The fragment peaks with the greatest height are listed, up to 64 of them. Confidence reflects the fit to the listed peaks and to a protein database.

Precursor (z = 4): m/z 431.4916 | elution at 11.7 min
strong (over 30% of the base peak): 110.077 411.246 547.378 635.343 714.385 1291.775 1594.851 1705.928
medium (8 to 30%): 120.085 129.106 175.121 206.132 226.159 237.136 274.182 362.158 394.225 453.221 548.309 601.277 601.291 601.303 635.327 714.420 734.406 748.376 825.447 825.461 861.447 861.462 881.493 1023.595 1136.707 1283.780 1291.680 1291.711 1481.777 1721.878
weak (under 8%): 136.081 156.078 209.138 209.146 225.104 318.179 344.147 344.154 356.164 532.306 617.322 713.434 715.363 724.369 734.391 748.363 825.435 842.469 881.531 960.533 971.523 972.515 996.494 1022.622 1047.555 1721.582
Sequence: KLSRELDFVSHHVR (99%)
Matched intensity: 34%; Bonds covered: 10 of 13; Measured neutral mass: 1721.937 Da; Order not shown by the fragments: S3-L6
Ions assigned:
ion	m/z
y1	175.121
y3²⁺	206.132
y2	274.182
y5²⁺	318.179
internal SHH-H2O	344.147
internal SHH	362.158
y3-NH3	394.225
y3	411.246
y13³⁺	532.306
y4	548.309
y5-H2O	617.322
y5	635.343
y6	734.406
b7-NH3	825.447
b7	842.469
y7	881.493
b8-H2O	971.523
b8-NH3	972.515
y8	996.494
y12	1481.777
y13	1594.851

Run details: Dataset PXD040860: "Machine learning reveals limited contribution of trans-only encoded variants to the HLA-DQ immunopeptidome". The biological source of the sample is Homo sapiens. Recorded for this sample: run type: fraction series; strain: IHW09100; material: HLA-homozygous B lymphoblastoid cells; medium: RPMI with 15% fetal bovine serum and sodium pyruvate; extract: HLA-DQ-bound peptides (SPVL3 antibody affinity eluate); fraction: RP-HPLC fraction 19. Digestion protocol: none (no protease). Run on TripleTOF 5600.